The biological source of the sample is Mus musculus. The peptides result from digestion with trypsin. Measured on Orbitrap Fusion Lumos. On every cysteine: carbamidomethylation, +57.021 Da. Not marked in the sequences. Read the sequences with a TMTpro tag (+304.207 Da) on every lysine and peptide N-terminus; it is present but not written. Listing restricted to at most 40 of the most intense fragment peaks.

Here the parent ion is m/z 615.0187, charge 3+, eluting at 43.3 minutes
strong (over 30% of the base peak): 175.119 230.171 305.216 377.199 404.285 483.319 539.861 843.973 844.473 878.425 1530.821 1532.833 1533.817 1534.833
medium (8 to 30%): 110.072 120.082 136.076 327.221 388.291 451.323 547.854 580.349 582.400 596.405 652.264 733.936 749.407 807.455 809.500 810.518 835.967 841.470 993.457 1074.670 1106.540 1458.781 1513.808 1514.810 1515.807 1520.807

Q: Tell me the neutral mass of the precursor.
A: Multiplying (m/z − 1.00728) by 3 gives a neutral mass of 1842.034 Da.

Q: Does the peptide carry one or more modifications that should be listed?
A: The answer is no.

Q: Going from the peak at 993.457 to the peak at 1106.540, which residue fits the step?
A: The gap amounts to 113.083; the matching residue is leucine or isoleucine (L/I) at residue mass 113.084.

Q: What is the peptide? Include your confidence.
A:
#1 KLDLICDAMR [0.90]

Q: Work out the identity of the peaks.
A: 175.12 (y(1)), 305.22 (intact tag), 377.20 (y(3)), 483.32 (b(3)++), 539.86 (b(4)++), 596.41 (b(5)++), 652.26 (y(5)), 733.94 (b(7)++), 878.43 (y(7)), 993.46 (y(8)), 1106.54 (y(9))

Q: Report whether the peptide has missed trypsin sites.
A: Yes, 1; the enzyme did not cut after K1.